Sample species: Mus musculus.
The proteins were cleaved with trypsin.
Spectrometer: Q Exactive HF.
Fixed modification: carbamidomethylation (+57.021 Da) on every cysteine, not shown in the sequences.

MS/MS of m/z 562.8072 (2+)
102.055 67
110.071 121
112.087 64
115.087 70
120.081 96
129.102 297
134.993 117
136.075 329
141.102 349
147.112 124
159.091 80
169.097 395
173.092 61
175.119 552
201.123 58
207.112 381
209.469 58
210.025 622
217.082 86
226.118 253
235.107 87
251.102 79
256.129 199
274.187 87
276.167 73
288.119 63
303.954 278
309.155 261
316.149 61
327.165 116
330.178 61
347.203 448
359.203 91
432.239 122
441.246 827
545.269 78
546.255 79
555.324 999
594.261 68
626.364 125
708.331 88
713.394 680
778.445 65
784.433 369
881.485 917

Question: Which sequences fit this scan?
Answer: GSVPASAPVPSR
ID confidence: high, 99%

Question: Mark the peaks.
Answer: 175.12: y1+, 359.20: y3+, 555.32: y5+, 626.36: y6+, 713.39: y7+, 784.43: y8+, 881.49: y9+, 441.25: y9++, 432.24: y9-H2O++, 226.12: b3-H2O+, 141.10: internal PA-CO, 169.10: internal PA, 256.13: internal PAS, 327.17: internal PASA, 112.09: imm(R-NH3)